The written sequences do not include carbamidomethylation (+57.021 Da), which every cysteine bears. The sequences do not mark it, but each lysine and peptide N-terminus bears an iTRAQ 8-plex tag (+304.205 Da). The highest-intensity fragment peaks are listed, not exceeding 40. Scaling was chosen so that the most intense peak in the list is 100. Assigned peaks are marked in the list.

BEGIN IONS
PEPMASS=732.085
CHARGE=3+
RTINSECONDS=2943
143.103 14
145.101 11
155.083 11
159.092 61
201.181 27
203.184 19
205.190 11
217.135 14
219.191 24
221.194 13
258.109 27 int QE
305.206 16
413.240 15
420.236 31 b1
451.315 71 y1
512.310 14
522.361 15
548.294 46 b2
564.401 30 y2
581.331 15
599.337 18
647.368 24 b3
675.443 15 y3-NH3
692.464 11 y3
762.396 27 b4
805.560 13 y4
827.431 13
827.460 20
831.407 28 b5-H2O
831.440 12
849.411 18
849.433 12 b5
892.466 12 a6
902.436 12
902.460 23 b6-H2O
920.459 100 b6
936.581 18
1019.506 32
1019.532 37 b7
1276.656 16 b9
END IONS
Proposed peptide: DQVDSAVQELLQLK
ID confidence: almost certain, 99%
Modified residues: only the fixed ones; Elemental formula: C82[13C]14H164N24[15N]2O31; Calculated monoisotopic mass: 2193.2466 Da; Protein: Bifunctional glutamate/proline--tRNA ligase (Eprs1, Q8CGC7); Location: 926-939; Organism: Mus musculus; Order taken from the database: Q8-E9

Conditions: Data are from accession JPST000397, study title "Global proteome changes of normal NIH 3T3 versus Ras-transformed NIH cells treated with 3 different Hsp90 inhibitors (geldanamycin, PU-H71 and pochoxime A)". Sample origin: Mus musculus. The sample: material: cultured fibroblast cells; time: 24 h treatment; medium: DMEM with 10% fetal bovine serum; mixed in run: normal NIH-3T3 and Ras-transformed NIH-3T3 cells treated with vehicle (DMSO), geldanamycin, PU-H71 or pochoxime A. Digestion enzyme: trypsin. The data come from TripleTOF 5600.